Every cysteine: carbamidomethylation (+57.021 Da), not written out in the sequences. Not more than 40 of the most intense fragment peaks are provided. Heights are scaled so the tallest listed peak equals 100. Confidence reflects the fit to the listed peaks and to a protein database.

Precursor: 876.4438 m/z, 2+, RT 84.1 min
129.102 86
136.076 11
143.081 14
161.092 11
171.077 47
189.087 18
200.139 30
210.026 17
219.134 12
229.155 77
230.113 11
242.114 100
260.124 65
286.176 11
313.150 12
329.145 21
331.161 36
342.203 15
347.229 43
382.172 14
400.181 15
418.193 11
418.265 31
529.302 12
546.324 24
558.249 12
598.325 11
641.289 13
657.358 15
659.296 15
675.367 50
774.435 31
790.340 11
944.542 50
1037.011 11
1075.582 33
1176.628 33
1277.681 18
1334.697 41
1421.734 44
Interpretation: STAASGTTMGLVEQAKSL
P(correct): 99%
Modified residues: none
Molecular formula: C72H126N20O28S
Calculated monoisotopic mass: 1750.8771 Da
Precursor mass error: -2.3 ppm
Explained intensity: 78%
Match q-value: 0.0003
Protein match: Calcium/calmodulin-dependent protein kinase type II subunit beta (CAMK2B, Q13554)
Residues: 327-344
Neutral mass: 1750.873 Da
Cleavage: one end was not made by the enzyme
Residues whose order the peaks leave open: S1-T2, G10-L11, S17-L18
Explained peaks: internal-AA (143.081); a2 (161.092); b2-H2O (171.077); b2 (189.087); internal-AK (200.139); y2 (219.134); internal-AAS (230.113); b3-H2O (242.114); b3 (260.124); b4-H2O (313.150); internal-EQA (329.145); b4 (331.161); internal-LVE (342.203); y3 (347.229); b5-H2O (400.181); b5 (418.193); y4 (418.265); y5-NH3 (529.302); y5 (546.324); b7-H2O (558.249); y6-H2O (657.358); b8-H2O (659.296); y6 (675.367); y7 (774.435); b9-H2O (790.340); y9 (944.542); y10 (1075.582); y11 (1176.628); y12 (1277.681); y13 (1334.697); y14 (1421.734)

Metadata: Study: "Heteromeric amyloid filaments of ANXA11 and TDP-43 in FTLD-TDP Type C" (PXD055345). Organism: Homo sapiens. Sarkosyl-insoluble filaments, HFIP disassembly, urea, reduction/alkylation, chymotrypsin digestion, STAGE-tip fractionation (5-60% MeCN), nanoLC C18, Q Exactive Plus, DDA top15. Recorded for this sample: material: prefrontal cortex, sarkosyl-insoluble filament extract; clinical group: FTLD-TDP type C; extract: sarkosyl-insoluble, chymotrypsin digest; fraction: 3. The peptides come from proteins digested with chymotrypsin. These are HCD spectra acquired on Q Exactive Plus.